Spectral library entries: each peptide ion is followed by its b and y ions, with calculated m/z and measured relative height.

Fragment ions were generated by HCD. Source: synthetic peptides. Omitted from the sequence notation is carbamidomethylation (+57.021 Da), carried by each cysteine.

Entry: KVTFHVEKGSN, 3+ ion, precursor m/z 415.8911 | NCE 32
133.061 647 y1
277.114 113 y3
385.693 999 y7²⁺
405.209 507 y4
459.227 394 y8²⁺
509.751 408 y9²⁺
534.252 577 y5
559.285 436 y10²⁺
613.346 155 b5
633.320 760 y6
770.379 380 y7
841.457 99 b7

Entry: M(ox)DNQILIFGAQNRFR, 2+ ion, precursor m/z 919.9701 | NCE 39
175.119 694 y1
263.070 472 b2
322.187 291 y2
377.113 458 b3
424.728 111 y7²⁺
478.288 125 y3
498.262 194 y8²⁺
505.171 541 b4
554.804 180 y9²⁺
592.331 69 y4
611.346 236 y10²⁺
618.255 111 b5
667.888 153 y11²⁺
720.390 42 y5
731.917 125 y12²⁺
788.939 999 y13²⁺
791.427 83 y6
846.452 291 y14²⁺
848.449 333 y7
995.517 513 y8
1108.601 347 y9
1221.685 389 y10

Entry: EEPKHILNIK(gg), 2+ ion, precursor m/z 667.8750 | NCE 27
259.092 120 b2
261.156 999 y1
374.240 380 y2
481.259 60 b8²⁺
488.283 210 y3
537.801 40 b9²⁺
538.832 819 y8²⁺
601.367 110 y4
621.299 30 b5
714.451 40 y5
734.383 160 b6
847.467 170 b7
851.510 100 y6
961.510 170 b8
1074.594 320 b9
1076.657 210 y8

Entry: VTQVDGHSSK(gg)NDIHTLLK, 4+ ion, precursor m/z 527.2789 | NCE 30
147.113 470 y1
201.123 569 b2
260.197 200 y2
306.197 140 y5²⁺
329.182 70 b3
362.739 270 y6²⁺
373.281 70 y3
474.329 200 y4
502.939 70 y12³⁺
521.946 200 y13³⁺
560.288 370 y14³⁺
593.311 829 y15³⁺
611.388 280 y5
634.305 60 b11²⁺
635.997 220 y16³⁺
641.859 80 y10²⁺
669.680 639 y17³⁺
685.375 370 y11²⁺
724.472 140 y6
753.905 120 y12²⁺
782.416 330 y13²⁺
824.390 50 b8
839.499 90 y7
839.929 669 y14²⁺
889.463 999 y15²⁺
953.541 190 y8

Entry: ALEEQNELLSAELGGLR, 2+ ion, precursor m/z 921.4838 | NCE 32
175.119 90 y1
185.128 310 b2
288.203 20 y2
314.171 140 b3
345.224 60 y3
402.246 230 y4
443.214 80 b4
515.330 250 y5
571.272 50 b5
644.373 200 y6
685.315 40 b6
715.410 280 y7
802.442 999 y8
814.358 90 b7
915.526 769 y9
927.442 40 b8
1028.610 559 y10
1040.526 10 b9
1157.652 270 y11
1271.695 410 y12
1399.754 160 y13
1528.797 100 y14
1657.839 30 y15

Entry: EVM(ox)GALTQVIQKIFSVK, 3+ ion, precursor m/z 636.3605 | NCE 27
147.113 50 y1
229.118 80 b2
246.181 20 y2
333.213 40 y3
361.234 10 y6²⁺
376.154 40 b3
425.263 10 y7²⁺
480.282 50 y4
481.805 40 y8²⁺
531.340 30 y9²⁺
595.369 80 y10²⁺
645.893 380 y11²⁺
702.435 609 y12²⁺
721.461 30 y6
737.953 160 y13²⁺
766.464 999 y14²⁺
839.982 340 y15²⁺
849.519 50 y7
962.603 70 y8
1061.672 30 y9
1189.730 20 y10
1290.778 10 y11

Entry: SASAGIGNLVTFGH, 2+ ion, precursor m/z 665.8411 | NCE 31
156.077 779 y1
159.076 440 b2
213.098 430 y2
246.108 300 b3
317.146 50 b4
360.167 450 y3
374.167 220 b5
461.214 639 y4
487.251 90 b6
507.772 30 y10²⁺
544.273 40 b7
560.283 350 y5
673.367 140 y6
771.400 80 b9
787.410 150 y7
844.431 999 y8
957.515 150 y9
1014.537 420 y10
1085.574 100 y11
1172.606 90 y12

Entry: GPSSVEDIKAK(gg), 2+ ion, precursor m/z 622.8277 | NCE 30
155.081 450 b2
242.114 280 b3
261.156 210 y1
329.146 120 b4
332.193 280 y2
460.288 440 y3
573.372 410 y4
594.317 220 y10²⁺
688.399 320 y5
785.368 80 b8
817.441 999 y6
916.510 350 y7
1003.542 370 y8
1090.574 380 y9

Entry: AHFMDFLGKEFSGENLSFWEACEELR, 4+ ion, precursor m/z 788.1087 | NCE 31
175.119 300 y1
209.103 549 b2
288.203 200 y2
353.663 60 y5²⁺
356.172 300 b3
417.246 150 y3
487.212 50 b4
546.288 220 y4
546.743 60 y8²⁺
602.239 130 b5
620.277 50 y9²⁺
706.319 440 y5
749.308 220 b6
777.356 999 y6
798.861 190 b14²⁺
855.883 230 b15²⁺
862.392 270 b7
888.408 80 y22³⁺
906.399 729 y7
912.425 120 b16²⁺
955.941 90 b17²⁺
1029.475 60 b18²⁺
1092.478 579 y8
1239.546 180 y9
1323.619 40 b11
1326.578 90 y10

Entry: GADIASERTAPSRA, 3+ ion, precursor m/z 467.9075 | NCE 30
129.066 150 b2
244.093 190 b3
357.177 20 b4
379.717 40 y7²⁺
430.241 90 y4
444.238 30 y8²⁺
487.754 320 y9²⁺
501.278 20 y5
523.273 999 y10²⁺
579.815 390 y11²⁺
602.326 60 y6
637.328 769 y12²⁺

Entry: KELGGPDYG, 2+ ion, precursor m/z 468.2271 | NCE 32
239.103 290 y2
258.145 40 b2
349.179 20 b7²⁺
371.229 160 b3
428.250 60 b4
451.182 30 y4
485.272 220 b5
582.325 10 b6
697.352 999 b7
860.415 20 b8

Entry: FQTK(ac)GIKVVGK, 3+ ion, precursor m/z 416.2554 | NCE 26
147.113 60 y1
204.134 150 y2
265.687 20 y5²⁺
276.134 160 b2
303.203 80 y3
350.739 30 y7²⁺
402.271 70 y4
435.792 130 y8²⁺
472.782 10 b8²⁺
486.316 999 y9²⁺
530.366 80 y5
550.345 200 y10²⁺
604.309 10 b5
643.450 20 y6
700.472 200 y7
717.393 10 b6
870.577 30 y8

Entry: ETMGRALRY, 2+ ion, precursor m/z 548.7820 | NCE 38
182.081 197 y1
231.098 234 b2
338.182 99 y2
433.737 74 y7²⁺
451.266 111 y3
458.245 999 b8²⁺
484.261 358 y8²⁺
522.303 407 y4
575.261 62 b5
646.298 74 b6
759.382 173 b7

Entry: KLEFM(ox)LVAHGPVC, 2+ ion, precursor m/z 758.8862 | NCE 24
179.048 350 y1
242.186 80 b2
278.117 20 y2
371.229 70 b3
375.170 210 y3
432.191 400 y4
518.297 30 b4
543.294 20 b9²⁺
569.250 150 y5
571.805 80 b10²⁺
620.331 60 b11²⁺
640.287 210 y6
665.333 40 b5
669.866 999 b12²⁺
694.839 50 y12²⁺
739.356 100 y7
778.417 40 b6
852.440 70 y8
877.485 120 b7
948.522 100 b8
999.475 60 y9
1085.581 280 b9
1142.603 110 b10
1146.543 80 y10
1275.586 120 y11
1338.724 50 b12
1388.670 70 y12